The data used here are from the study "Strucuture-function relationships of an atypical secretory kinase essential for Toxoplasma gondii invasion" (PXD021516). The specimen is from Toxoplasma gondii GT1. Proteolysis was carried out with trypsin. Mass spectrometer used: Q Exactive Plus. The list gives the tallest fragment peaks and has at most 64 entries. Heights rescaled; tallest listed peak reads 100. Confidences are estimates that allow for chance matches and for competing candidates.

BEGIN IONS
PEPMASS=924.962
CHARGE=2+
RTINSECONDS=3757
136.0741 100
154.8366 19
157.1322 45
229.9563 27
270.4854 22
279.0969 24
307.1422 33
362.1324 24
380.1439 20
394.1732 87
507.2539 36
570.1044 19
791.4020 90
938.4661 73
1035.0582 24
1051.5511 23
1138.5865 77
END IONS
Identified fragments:
- y2, 307.14
- y3, 394.17
- y4, 507.25
- y7, 791.40
- y8, 938.47
- y9, 1051.55
- y10, 1138.59
- a2, 157.13
- int. YD, 279.10
- int. YDT-18, 362.13
- int. YDT, 380.14
- Imm-Y, 136.07
Interpretation: ALYDTFSLFGNILSC[+57.0215]K, probability 0.90
Mods: carbamidomethylation on C15
Chemical formula: C85H129N19O25S
Theoretical neutral mass: 1847.9128 Da
Cleavages seen: 7 of 15
Protein match: Polyadenylate-binding protein (TGGT1_224850, S7UWI4)
Taxon: Toxoplasma gondii
Precursor neutral mass: 1847.909 Da